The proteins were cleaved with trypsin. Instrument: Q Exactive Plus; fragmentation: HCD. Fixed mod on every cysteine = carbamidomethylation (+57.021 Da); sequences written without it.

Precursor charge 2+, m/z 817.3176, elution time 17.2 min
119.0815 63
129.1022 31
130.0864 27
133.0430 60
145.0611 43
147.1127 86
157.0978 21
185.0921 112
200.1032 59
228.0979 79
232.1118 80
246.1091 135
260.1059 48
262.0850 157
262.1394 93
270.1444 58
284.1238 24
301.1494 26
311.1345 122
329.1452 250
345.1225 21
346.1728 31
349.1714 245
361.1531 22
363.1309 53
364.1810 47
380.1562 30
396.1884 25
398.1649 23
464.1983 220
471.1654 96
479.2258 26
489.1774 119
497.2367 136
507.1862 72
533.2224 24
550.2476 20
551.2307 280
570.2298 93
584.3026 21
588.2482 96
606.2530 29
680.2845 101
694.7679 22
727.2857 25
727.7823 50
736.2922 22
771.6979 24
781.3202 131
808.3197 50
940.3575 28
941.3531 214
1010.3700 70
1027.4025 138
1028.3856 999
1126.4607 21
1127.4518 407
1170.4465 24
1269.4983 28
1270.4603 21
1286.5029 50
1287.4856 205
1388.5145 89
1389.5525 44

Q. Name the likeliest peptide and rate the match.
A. SGTTCVSCTESN(+0.98)SDK
Chance of being right: 99%
Next best: n/a

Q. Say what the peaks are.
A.
129.10: y(1)-H2O
130.09: y(1)-NH3
133.04: C(cam) immonium
145.06: b(2)
147.11: y(1)
228.10: b(3)-H2O
232.11: internal-CV-CO
246.11: b(3)
260.11: internal-CV
262.09: internal-TC
262.14: y(2)
329.15: b(4)-H2O
345.12: internal-TTC-H2O
349.17: y(3)
361.15: internal-TCV
363.13: internal-TTC
464.20: y(4)
489.18: b(5)-H2O
507.19: b(5)
533.22: y(5)-H2O
551.23: y(5)
588.25: b(6)-H2O
606.25: b(6)
694.77: y(12)++
736.29: y(13)-H2O++
781.32: y(7)
808.32: precursor-H2O++
941.35: y(8)
1010.37: y(9)-H2O
1028.39: y(9)
1127.45: y(10)
1170.45: b(11)
1270.46: y(11)-NH3
1287.49: y(11)